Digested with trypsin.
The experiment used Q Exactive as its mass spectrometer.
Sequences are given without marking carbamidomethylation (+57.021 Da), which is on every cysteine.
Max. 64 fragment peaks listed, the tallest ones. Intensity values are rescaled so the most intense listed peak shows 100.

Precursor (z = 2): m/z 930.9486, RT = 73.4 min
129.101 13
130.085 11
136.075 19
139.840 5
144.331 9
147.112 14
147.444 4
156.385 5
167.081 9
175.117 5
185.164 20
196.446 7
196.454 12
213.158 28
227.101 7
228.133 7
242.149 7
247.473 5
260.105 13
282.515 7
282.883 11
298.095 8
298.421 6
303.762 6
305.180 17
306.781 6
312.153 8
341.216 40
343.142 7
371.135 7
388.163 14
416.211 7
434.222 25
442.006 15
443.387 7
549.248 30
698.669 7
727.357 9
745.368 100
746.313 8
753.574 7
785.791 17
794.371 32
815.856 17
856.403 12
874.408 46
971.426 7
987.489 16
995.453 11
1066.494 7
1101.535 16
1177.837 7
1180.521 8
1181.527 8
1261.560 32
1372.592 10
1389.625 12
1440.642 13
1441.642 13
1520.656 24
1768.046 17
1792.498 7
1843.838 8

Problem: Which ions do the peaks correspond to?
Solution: [(147.112, "y1"), (305.180, "y3"), (434.222, "y4"), (549.248, "y5"), (745.368, "y7"), (874.408, "y8"), (987.489, "y9"), (1101.535, "y10"), (1261.560, "y11"), (1389.625, "y12"), (1520.656, "y13"), (213.158, "b2"), (341.216, "b3"), (129.101, "y1-H2O"), (130.085, "y1-NH3"), (416.211, "y4-H2O"), (727.357, "y7-H2O"), (856.403, "y8-H2O"), (1372.592, "y12-NH3"), (815.856, "y14-H2O 2+"), (185.164, "a2"), (227.101, "internal EP"), (228.133, "internal NI"), (242.149, "internal LQ"), (260.105, "internal QM"), (312.153, "internal PVD"), (388.163, "internal QMQ")]

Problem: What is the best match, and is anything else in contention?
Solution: VLQMQCNIEPVDEGTK
Confidence: confident, 99%
Competing matches: none

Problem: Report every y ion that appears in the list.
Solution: y1, y3, y4, y5, y7, y8, y9, y10, y11, y12 and y13.

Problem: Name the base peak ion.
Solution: At m/z 745.368: y7, corresponding to the last 7 residues (PVDEGTK), charge 1+.

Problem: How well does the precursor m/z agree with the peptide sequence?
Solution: The theoretical value, m/z 930.9451, yields a relative error of +3.7 ppm.

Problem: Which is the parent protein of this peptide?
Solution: Nuclear receptor-binding protein (NRBP1, A0A671VNB7), residues 445 to 460.